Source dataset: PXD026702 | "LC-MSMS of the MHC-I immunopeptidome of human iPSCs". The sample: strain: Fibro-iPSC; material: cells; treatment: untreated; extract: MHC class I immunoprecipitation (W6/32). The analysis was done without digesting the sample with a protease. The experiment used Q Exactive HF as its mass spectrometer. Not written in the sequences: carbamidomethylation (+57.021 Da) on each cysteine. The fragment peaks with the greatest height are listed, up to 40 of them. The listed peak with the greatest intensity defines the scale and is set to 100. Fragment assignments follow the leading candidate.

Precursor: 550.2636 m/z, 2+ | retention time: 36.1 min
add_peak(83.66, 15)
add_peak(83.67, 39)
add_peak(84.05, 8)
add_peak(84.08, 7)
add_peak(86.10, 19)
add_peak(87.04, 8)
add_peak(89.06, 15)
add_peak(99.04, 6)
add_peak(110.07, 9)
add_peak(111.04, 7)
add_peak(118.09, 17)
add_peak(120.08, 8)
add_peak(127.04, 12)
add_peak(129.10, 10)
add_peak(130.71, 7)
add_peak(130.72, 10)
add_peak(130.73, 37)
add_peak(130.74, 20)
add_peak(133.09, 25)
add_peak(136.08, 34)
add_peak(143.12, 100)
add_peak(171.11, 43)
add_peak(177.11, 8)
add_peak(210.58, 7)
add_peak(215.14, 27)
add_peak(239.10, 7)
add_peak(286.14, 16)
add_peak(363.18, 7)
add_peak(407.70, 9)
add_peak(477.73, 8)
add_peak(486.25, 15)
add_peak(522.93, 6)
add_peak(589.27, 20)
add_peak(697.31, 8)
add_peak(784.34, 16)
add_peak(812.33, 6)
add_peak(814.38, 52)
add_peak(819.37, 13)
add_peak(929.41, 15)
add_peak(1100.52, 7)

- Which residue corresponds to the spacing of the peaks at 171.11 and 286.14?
  They sit 115.03 apart, and that matches aspartate (D) (residue mass 115.03).

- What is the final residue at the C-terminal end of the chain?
  Valine (V).

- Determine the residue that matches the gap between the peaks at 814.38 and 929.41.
  Between the peaks lies a gap of 115.03, matching aspartate (D), for which the residue mass is 115.03.

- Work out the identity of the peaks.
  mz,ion
118.09,y1
589.27,y5
814.38,y7
407.70,y7(2+)
929.41,y8
171.11,b2
286.14,b3
819.37,b8
143.12,a2
363.18,int. PQH
697.31,int. PQHNGY
84.05,imm(Q-17)
110.07,imm(H)
136.08,imm(Y)

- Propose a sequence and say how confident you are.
  AVDPQHNGYV
Match probability: 99%